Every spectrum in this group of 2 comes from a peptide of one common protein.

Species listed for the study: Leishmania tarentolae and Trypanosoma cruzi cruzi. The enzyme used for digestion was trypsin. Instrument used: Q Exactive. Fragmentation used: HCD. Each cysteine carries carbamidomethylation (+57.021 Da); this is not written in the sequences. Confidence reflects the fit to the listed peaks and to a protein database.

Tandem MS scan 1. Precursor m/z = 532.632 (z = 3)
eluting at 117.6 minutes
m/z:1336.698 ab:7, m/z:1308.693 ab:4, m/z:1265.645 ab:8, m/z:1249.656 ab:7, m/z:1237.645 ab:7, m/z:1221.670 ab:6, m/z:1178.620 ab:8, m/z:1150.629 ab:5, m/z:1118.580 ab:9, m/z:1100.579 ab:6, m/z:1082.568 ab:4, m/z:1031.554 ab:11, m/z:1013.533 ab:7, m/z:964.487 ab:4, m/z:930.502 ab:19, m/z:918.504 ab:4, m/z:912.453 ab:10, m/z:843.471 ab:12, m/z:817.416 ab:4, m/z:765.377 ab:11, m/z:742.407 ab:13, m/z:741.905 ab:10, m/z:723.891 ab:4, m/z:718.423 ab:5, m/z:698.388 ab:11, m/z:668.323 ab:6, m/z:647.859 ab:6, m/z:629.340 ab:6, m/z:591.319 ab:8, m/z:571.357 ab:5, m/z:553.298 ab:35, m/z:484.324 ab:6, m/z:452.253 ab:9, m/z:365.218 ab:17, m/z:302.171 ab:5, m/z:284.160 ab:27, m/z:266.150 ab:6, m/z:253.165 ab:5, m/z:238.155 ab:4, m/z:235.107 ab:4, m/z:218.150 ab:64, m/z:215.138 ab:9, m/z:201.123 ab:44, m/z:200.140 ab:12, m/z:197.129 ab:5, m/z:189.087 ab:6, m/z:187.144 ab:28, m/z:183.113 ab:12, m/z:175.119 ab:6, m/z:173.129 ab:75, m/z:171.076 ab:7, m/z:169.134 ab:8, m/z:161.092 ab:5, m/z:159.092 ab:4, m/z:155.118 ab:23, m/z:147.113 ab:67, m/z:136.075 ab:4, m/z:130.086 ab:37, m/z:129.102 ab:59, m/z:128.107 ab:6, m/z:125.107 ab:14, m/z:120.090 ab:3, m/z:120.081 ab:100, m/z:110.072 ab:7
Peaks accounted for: immonium F = 120.081; y1-H2O = 129.102; y1-NH3 = 130.086; y1 = 147.113; ST-CO internal = 161.092; ST-H2O internal = 171.076; a2 = 173.129; y3²⁺ = 183.113; TL-CO internal = 187.144; ST internal = 189.087; TL-H2O internal = 197.129; y2-H2O = 200.140; b2 = 201.123; TL internal = 215.138; y2 = 218.150; SF internal = 235.107; b3-H2O = 284.160; b3 = 302.171; y3 = 365.218; y4 = 452.253; TLLR internal = 484.324; y5 = 553.298; y10²⁺ = 591.319; y11²⁺ = 647.859; y6 = 668.323; y12²⁺ = 698.388; y13²⁺ = 741.905; y13²⁺ isotope = 742.407; y7 = 765.377; y8 = 912.453
Proposed sequence: LSTLLRFPDTSFAK
Reliability: 0.99

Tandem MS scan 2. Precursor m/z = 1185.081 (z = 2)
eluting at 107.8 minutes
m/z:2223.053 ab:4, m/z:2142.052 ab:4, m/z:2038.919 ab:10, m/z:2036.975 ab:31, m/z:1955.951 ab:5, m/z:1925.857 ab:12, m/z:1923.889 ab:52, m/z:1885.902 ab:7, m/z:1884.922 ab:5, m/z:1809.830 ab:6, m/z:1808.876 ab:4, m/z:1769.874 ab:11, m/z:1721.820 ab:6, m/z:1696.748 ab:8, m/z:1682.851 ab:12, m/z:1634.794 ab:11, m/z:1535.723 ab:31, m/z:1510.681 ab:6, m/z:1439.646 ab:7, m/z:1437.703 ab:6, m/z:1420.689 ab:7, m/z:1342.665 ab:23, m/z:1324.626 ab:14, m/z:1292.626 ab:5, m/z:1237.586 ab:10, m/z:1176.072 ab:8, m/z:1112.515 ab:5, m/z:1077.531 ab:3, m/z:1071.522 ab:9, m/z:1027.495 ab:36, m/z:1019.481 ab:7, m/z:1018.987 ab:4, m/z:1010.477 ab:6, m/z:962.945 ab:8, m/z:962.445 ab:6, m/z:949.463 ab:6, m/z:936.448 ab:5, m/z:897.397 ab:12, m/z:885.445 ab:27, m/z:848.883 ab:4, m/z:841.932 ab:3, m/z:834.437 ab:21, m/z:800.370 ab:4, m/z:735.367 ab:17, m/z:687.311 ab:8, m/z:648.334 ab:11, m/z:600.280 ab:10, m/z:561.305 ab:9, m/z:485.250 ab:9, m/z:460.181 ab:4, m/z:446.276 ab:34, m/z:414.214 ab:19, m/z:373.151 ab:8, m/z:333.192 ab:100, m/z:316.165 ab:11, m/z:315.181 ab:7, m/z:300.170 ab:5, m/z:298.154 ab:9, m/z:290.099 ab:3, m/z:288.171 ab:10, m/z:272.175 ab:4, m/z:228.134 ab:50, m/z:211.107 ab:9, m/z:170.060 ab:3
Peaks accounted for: b2-NH3 = 211.107; b2 = 228.134; IW-CO internal = 272.175; SSD internal = 290.099; IW internal = 300.170; y2-H2O = 315.181; y2-NH3 = 316.165; y2 = 333.192; WAD internal = 373.151; b3 = 414.214; y3 = 446.276; WADS internal = 460.181; b4 = 485.250; y4 = 561.305; b5 = 600.280; y5 = 648.334; b6 = 687.311; y6 = 735.367; y7 = 834.437; y15²⁺ = 841.932; y16²⁺ = 885.445; y8 = 949.463; b18²⁺ = 962.445; b18²⁺ isotope = 962.945; b9-NH3 = 1010.477; b19²⁺ = 1018.987; b19²⁺ isotope = 1019.481; b9 = 1027.495; y19²⁺ = 1071.522; y9 = 1077.531; prec-H2O²⁺ = 1176.072; b12 = 1292.626; y12 = 1342.665; b13 = 1420.689; b14 = 1535.723; b15 = 1634.794; y15 = 1682.851; b16 = 1721.820; y16 = 1769.874; b17 = 1808.876; y17 = 1884.922; b18 = 1923.889; y18 = 1955.951; b19 = 2036.975; y19 = 2142.052; b20 = 2223.053
Proposed sequence: VQWADSPSRPPAQDVSSDIWK
Reliability: 0.99

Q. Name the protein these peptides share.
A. Potassium voltage-gated channel, putative (LtaPh_1915600, A0A640KG64, Leishmania tarentolae).

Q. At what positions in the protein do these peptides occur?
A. LSTLLRFPDTSFAK (18-31), VQWADSPSRPPAQDVSSDIWK (280-300).

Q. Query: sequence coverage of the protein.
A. 12% of the sequence (35 out of 300 residues).